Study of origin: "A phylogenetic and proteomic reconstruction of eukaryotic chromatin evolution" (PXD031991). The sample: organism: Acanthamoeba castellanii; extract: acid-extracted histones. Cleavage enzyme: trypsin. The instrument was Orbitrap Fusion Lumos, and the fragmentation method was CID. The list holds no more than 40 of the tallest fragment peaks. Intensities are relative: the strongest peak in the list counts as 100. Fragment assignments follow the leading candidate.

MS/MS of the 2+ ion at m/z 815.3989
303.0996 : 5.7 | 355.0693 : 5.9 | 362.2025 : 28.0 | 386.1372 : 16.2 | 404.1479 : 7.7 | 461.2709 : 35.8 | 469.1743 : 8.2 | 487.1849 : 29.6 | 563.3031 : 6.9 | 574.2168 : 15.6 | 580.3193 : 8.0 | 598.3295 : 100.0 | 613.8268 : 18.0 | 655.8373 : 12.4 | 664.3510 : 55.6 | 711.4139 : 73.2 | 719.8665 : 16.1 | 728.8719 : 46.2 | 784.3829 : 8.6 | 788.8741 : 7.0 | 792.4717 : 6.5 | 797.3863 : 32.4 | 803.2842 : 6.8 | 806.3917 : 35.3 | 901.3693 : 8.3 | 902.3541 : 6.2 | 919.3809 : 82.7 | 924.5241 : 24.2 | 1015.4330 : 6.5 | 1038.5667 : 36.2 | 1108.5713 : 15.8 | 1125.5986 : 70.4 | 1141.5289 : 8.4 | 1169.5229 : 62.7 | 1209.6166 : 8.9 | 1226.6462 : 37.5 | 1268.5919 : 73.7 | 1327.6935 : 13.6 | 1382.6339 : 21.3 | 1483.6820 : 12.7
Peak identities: y3 362.2025 | y4 461.2709 | y5 598.3295 | y6 711.4139 | y8 924.5241 | y9 1038.5667 | y10 1125.5986 | y10^2 563.3031 | y11 1226.6462 | y11^2 613.8268 | y12 1327.6935 | y12^2 664.3510 | y13^2 728.8719 | b2 303.0996 | b3 404.1479 | b8 919.3809 | b10 1169.5229 | b11 1268.5919 | b12 1382.6339 | b13 1483.6820 | y5-H2O 580.3193 | y7-H2O 792.4717 | y10-NH3 1108.5713 | y11-NH3 1209.6166 | y12-NH3^2 655.8373 | y13-H2O^2 719.8665 | b3-H2O 386.1372 | b4-H2O 487.1849 | b5-H2O 574.2168 | b7-NH3 803.2842 | b8-H2O 901.3693 | b8-NH3 902.3541 | b9-NH3 1015.4330 | a10 1141.5289 | parent-H2O^2 806.3917
Interpretation: [Acetyl]-METTSNNVLHVNTK - near certain
Modifications: acetylation on the N-terminus | Formula: C67H112N20O25S | Monoisotopic mass: 1628.7828 Da | Neutral mass: 1628.783 Da | Stretches of unproven order: N7-V8